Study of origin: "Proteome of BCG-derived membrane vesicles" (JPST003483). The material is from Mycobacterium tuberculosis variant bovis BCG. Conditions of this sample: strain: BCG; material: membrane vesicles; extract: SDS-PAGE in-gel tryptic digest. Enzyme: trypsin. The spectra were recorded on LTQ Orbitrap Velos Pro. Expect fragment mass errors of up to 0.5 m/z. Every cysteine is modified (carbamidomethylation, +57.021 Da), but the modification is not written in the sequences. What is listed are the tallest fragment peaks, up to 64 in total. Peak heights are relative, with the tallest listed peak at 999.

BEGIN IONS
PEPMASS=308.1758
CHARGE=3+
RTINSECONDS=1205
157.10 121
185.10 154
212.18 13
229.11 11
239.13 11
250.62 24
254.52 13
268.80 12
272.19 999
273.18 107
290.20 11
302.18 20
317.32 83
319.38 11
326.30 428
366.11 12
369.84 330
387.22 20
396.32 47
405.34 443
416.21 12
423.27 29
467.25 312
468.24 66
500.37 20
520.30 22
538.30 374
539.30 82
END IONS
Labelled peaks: 272.19 is y2 +PR, 500.37 is y4 +LD, 250.62 is y4++, 369.84 is y6++ +TH, 405.34 is y7++ +A, 185.10 is b2 +LA, 423.27 is b4 +TH, 326.30 is b6++ +LD, 396.32 is y7-H2O++, 317.32 is b6-H2O++, 157.10 is y1-H2O or a2, 302.18 is precursor-H2O+++
Suggested sequence: LATHLDPR (0.99)
Mods: none | Chemical formula: C40H67N13O12 | Precursor error: +2.5 ppm | Backbone bonds with an ion: 4 of 7